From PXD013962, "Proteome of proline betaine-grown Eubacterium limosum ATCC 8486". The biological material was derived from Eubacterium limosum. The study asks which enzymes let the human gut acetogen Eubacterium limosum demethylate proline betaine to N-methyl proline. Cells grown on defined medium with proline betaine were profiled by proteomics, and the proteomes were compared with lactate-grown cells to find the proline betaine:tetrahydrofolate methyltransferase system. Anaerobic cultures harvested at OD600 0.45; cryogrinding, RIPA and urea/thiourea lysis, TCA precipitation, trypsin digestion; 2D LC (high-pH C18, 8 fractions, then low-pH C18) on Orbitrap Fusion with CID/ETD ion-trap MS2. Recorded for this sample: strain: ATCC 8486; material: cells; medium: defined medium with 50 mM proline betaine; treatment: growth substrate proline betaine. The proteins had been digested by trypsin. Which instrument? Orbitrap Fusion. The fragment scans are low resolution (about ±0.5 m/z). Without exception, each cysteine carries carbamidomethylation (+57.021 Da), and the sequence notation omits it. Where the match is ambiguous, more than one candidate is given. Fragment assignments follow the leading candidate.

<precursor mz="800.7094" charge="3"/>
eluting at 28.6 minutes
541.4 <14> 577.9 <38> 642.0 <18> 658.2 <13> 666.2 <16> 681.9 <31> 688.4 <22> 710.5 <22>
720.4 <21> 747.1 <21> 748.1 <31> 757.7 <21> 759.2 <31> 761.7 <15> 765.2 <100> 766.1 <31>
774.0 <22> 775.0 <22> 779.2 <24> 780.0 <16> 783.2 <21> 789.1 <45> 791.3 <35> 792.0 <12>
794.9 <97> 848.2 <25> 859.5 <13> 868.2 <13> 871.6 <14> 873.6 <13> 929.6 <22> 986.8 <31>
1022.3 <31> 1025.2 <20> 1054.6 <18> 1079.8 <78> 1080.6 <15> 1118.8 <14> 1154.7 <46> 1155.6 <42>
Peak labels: y5+ = 666.2, y9+ = 1154.7, y9++ = 577.9, y10++ = 642.0, y11++ = 710.5, y13++ = 848.2, y14++ = 929.6, y15++ = 986.8, y15+++ = 658.2, y16++ = 1022.3, y16+++ = 681.9, y17++ = 1079.8, y17+++ = 720.4, b14++ = 868.2, b6-H2O+ = 688.4, parent-H2O+++ = 794.9, y9+ iso1 = 1155.6
Candidate peptides:
- ELDANYFQHKPYLDEFNEK - confident
Calculated mass: 2399.1070 Da
Share of listed intensity explained: 50%
Bonds covered: 9 of 18
Measured neutral mass: 2399.106 Da
Residues the ladder does not order: E1-L2, F7-Q8, P11-D14, E15-K19